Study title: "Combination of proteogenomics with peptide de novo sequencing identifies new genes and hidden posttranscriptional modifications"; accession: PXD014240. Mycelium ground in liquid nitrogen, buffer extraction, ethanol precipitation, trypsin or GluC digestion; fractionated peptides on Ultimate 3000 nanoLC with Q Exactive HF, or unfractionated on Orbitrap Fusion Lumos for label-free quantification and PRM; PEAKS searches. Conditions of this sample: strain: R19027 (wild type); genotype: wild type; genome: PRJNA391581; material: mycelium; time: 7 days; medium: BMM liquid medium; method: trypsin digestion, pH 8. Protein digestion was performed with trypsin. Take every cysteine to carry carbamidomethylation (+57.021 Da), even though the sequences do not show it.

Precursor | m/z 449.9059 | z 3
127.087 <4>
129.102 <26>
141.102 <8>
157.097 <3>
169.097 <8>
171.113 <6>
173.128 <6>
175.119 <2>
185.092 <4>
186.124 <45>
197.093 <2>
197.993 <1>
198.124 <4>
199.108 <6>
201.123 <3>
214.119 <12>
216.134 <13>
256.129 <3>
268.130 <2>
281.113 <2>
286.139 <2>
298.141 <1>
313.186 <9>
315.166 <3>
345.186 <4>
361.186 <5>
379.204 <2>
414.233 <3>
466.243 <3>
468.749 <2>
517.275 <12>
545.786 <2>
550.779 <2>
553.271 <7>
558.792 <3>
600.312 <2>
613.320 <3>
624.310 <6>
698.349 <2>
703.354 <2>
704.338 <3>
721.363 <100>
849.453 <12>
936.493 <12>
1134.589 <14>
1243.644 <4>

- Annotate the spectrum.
  int(PA-CO) (141.102), int(PS-CO) (157.097), int(PA) (169.097), int(TP-CO) (171.113), int(VT-CO) (173.128), y1 (175.119), int(PS) (185.092), a2 (186.124), b2-NH3 (197.093), int(SK-H2O) (198.124), int(TP) (199.108), int(VT) (201.123), b2 (214.119), int(SK) (216.134), int(PAS) (256.129), int(TPS-H2O) (268.130), int(TPS) (286.139), b3-NH3 (298.141), int(PSK) (313.186), b3 (315.166), y10+++ (345.186), y7++ (361.186), y3 (379.204), int(TPSK) (414.233), y4 (466.243), y9++ (468.749), y10++ (517.275), y5 (553.271), y11-H2O++ (558.792), y6 (624.310), y7-H2O (703.354), y7-NH3 (704.338), y7 (721.363), y8 (849.453), y9 (936.493), y11 (1134.589)

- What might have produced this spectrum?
  NVTPSKPASSGFR
Confidence: confident, 99%